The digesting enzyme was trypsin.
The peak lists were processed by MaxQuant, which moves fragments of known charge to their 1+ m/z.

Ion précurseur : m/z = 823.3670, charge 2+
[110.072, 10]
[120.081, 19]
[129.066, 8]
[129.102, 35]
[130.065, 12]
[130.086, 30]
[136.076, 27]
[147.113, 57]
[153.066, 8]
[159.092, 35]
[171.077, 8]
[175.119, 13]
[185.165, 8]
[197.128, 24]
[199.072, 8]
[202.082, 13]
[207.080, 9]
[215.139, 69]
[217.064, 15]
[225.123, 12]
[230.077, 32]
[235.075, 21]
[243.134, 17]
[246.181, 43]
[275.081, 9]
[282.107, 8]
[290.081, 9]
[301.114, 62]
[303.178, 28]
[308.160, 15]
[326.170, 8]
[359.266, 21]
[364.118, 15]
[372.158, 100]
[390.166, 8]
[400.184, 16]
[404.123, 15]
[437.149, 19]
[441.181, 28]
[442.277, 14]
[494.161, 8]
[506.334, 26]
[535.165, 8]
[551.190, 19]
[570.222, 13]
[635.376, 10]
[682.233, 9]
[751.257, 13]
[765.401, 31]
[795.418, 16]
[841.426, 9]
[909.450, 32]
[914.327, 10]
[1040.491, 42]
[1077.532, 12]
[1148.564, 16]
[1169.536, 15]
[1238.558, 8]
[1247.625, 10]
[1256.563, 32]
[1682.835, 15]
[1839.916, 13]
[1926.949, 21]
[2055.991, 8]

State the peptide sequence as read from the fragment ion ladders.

The 2+ precursor at m/z 823.3670 corresponds to a neutral mass of 1644.719 Da.

y ladder from the C-terminus, baseline water + proton = 19.018:
y1 147.113: +128.095 = K
y2 246.181: +99.068 = V
y3 359.266: +113.085 = L/I
y4 506.334: +147.068 = F
y5 635.376: +129.042 = E
y7 909.450: +274.074 = perhaps C(+57.02) + N (order unknown)
y8 1040.491: +131.041 = M
y9 1169.536: +129.045 = E
y10 1256.563: +87.027 = S
From the last y ion up to MH+: 389.16 = a gap, not read here

b ladder, starting at 1.007 for a proton, read from the N-terminus:
b2 243.134: +242.127 = perhaps E + L/I, or K + N (order unknown)
b3 390.166: +147.032 = M(+15.99)

Sequence with mass gaps: <gap 242.127>M(+15.99)SEM<gap 274.074>EFLVK. L is written for L/I.

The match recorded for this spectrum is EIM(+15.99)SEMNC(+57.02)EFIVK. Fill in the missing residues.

242.127 = EI (calculated 242.127)
274.074 = NC(+57.02) (calculated 274.074)
The whole peptide comes to 1644.720 Da, against 1644.719 measured.

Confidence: 0.99
Annotated peaks:
y1: 147.113
y2: 246.181
y3: 359.266
y4: 506.334
y5: 635.376
y7: 909.450
y8: 1040.491
y9: 1169.536
y10: 1256.563
b2: 243.134
b3: 390.166
y1-H2O: 129.102
y1-NH3: 130.086
y10-H2O: 1238.558
b2-H2O: 225.123
b3-CH4SO: 326.170
b3-H2O: 372.158
a2: 215.139
internal M(+15.99)S-CO: 207.080
internal M(+15.99)S-H2O: 217.064
internal M(+15.99)S: 235.075
internal NC(+57.02): 275.081
internal C(+57.02)E: 290.081
internal M(+15.99)SE: 364.118
internal NC(+57.02)E: 404.123
internal C(+57.02)EF: 437.149
internal EMNC(+57.02): 535.165
internal NC(+57.02)EF: 551.190
Imm-F: 120.081